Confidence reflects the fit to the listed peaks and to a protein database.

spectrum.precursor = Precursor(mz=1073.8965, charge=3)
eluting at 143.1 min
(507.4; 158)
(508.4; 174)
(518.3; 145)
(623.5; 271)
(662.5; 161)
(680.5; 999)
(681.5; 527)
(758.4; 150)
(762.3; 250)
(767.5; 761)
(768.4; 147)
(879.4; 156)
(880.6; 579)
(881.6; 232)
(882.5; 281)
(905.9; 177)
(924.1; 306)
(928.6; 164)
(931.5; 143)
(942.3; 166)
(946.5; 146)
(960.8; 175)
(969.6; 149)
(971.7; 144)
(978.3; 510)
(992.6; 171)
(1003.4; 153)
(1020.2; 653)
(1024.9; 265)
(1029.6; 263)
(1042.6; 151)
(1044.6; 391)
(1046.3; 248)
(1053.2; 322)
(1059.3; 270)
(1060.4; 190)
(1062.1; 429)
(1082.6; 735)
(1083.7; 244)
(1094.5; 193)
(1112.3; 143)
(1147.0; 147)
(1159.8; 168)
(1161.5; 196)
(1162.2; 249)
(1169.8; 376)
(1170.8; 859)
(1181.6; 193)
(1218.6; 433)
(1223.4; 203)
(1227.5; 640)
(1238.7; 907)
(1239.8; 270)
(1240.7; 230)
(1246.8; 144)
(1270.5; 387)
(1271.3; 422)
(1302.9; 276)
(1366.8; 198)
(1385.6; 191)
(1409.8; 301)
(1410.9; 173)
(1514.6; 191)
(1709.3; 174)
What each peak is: {"508.4": "y2+", "518.3": "b2+", "623.5": "y3+", "662.5": "y4-H2O+", "680.5": "y4+", "762.3": "y12++", "767.5": "y5+", "768.4": "y5+ 13C", "880.6": "y6+", "881.6": "y6+ 13C", "882.5": "b5+", "905.9": "b14++", "969.6": "b6+", "1020.2": "b16++", "1082.6": "b7+", "1083.7": "b7+ 13C", "1094.5": "y8+", "1112.3": "b18-H2O++", "1169.8": "y20++", "1170.8": "b19++", "1181.6": "y9+", "1227.5": "b20++", "1238.7": "b9+", "1239.8": "b9+ 13C", "1270.5": "y22++ or b21++", "1366.8": "b10+", "1385.6": "b24++", "1409.8": "y11+", "1410.9": "y11+ 13C"}
Putative peptide: [+304.2071]-NVYNSSIGVQSDEIDLSDVLSGN[+0.9840]GK[+304.2071]
Posterior probability: 0.98
Not ruled out: nothing close
PTMs: a TMTpro tag on the N-terminus, deamidation on N23 and a TMTpro tag on K25 | Monoisotopic mass: 3218.6440 Da | Mass error: +7.4 ppm | Matched intensity: 56% | Cleavages seen: 16 of 24 | Protein match: Dual E2 ubiquitin-conjugating enzyme/E3 ubiquitin-protein ligase BIRC6 (BIRC6, Q9NR09) | Species: Homo sapiens | Residues the ladder does not order: N1-V2, Y3-S5, G8-V9, S11-E13, D15-L16, D18-V19

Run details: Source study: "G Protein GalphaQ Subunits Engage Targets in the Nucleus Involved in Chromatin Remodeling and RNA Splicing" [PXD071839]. The sample is from Homo sapiens. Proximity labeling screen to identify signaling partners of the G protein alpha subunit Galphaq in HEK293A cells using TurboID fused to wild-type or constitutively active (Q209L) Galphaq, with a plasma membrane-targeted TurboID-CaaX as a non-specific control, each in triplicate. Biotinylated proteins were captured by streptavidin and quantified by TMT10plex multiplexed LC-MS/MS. Sample details: strain: HEK293A; material: cells; extract: streptavidin pulldown of biotinylated proteins; multiplexed conditions: Galphaq(Q209L)-TurboID, Galphaq(wild type)-TurboID, TurboID-CaaX control. Cleavage enzyme: trypsin. Mass spectrometer Orbitrap Fusion, fragmentation CID. Fragment masses are of low resolution, good to about 0.5 m/z.